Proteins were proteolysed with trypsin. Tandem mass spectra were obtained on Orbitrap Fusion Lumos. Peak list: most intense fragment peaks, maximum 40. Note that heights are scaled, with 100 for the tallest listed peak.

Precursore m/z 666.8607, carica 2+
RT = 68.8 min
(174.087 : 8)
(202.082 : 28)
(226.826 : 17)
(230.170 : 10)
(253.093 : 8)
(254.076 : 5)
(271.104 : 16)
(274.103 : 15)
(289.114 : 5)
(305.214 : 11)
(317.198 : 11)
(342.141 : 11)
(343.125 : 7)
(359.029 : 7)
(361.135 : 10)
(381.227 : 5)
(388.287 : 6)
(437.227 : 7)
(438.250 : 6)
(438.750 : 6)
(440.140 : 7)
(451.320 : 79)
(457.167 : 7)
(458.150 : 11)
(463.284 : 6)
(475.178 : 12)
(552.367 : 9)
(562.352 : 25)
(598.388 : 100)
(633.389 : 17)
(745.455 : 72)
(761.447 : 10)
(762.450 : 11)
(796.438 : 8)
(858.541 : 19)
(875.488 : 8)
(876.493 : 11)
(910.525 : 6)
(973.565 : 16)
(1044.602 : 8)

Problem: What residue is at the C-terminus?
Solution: Residue: lysine (K).

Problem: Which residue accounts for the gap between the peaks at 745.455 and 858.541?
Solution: The residue matching the gap of 113.086 is leucine or isoleucine (L/I), residue mass 113.084.

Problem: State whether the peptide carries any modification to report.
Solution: Yes, it has a TMTpro tag on K9.

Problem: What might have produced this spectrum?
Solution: NSSADLFFK[TMTpro]
Match confidence: 99%
Other possibilities: -

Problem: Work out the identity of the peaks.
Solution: 451.320 y1+; 598.388 y2+; 745.455 y3+; 858.541 y4+; 973.565 y5+; 1044.602 y6+; 202.082 b2+; 289.114 b3+; 475.178 b5+; 271.104 b3-H2O+; 342.141 b4-H2O+; 343.125 b4-NH3+; 457.167 b5-H2O+; 458.150 b5-NH3+; 174.087 a2+; 274.103 internal-SAD; 361.135 internal-SSAD; 305.214 cleaved tag

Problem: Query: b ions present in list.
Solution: b2, b3 and b5.

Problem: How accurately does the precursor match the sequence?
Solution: Taking 666.8596 as the calculated m/z, the error equals +1.7 ppm.